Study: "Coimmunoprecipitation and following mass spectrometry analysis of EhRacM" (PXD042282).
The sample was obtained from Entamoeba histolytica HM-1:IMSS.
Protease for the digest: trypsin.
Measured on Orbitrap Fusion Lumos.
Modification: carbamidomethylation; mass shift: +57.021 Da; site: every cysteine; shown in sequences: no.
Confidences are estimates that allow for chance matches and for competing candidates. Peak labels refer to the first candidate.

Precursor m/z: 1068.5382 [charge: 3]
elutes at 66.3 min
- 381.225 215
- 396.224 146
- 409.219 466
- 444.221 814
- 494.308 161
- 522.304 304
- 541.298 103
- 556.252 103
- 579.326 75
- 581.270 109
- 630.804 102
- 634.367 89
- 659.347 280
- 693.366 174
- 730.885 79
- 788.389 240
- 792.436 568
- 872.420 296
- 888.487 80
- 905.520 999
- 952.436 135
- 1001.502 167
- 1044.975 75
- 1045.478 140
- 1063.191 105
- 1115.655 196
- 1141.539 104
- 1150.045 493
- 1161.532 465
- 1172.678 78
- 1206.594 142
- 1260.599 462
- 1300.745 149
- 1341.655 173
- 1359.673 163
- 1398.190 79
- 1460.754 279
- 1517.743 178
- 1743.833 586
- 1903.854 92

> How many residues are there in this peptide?
Number of residues: 30.

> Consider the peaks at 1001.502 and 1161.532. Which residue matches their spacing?
Observed difference: 160.030. Matching residue: cysteine (C) with carbamidomethylation. Residue mass: 160.031.

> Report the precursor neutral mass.
It is 3202.593 Da, since (m/z − 1.00728) × 3 gives that value.

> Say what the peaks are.
444.221,y4
659.347,y6
788.389,y7
1001.502,y9
1161.532,y10
581.270,y10(2+)
1260.599,y11
630.804,y11(2+)
1359.673,y12
1517.743,y14
1743.833,y16
872.420,y16(2+)
1903.854,y17
952.436,y17(2+)
1044.975,y19(2+)
1150.045,y21(2+)
1206.594,y22(2+)
1341.655,y25(2+)
1398.190,y26(2+)
409.219,b4
522.304,b5
579.326,b6
693.366,b7
792.436,b8
905.520,b9
1115.655,b11
1172.678,b12
1300.745,b13
730.885,b14(2+)
1141.539,y21-17(2+)
888.487,b9-17
381.225,a4
494.308,a5
396.224,internal PIGQ
556.252,internal PIGQC
1045.478,y19(2+) 13C

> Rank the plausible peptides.
ASLHIGNVLPIGQCPEGTVVCNVESKPGDR
Confidence: secure
Other possibilities: n/a

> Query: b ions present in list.
b4, b5, b6, b7, b8, b9, b11, b12, b13 and b14.

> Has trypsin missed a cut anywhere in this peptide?
It has none.

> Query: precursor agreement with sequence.
Theory gives m/z 1068.5360; the error is then +2.0 ppm.

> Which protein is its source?
Large ribosomal subunit protein uL2 (RPL8, O15574), residues 94 to 123.